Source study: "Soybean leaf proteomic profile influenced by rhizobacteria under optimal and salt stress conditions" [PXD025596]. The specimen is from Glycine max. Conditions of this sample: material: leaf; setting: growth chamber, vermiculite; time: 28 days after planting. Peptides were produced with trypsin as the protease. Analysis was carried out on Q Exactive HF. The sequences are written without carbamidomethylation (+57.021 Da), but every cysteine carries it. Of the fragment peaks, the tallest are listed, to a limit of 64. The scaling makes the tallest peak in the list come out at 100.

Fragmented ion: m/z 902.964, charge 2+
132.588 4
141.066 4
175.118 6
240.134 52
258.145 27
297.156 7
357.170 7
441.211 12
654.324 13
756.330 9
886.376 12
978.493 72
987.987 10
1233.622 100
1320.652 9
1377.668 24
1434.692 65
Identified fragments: y1 175.118 | y6 654.324 | y9 978.493 | y12 1233.622 | y13 1320.652 | y14 1377.668 | y15 1434.692 | b3 258.145 | b2-H2O 141.066 | b3-H2O 240.134 | APQ internal 297.156
Top hit: GTVIGGSPSAPQVASFSSR (fairly confident, 90%)
Chemical formula: C77H125N23O27 | Calculated monoisotopic mass: 1803.9115 Da | Order not shown by the fragments: G1-V3, P8-A10, P11-V13, A14-S18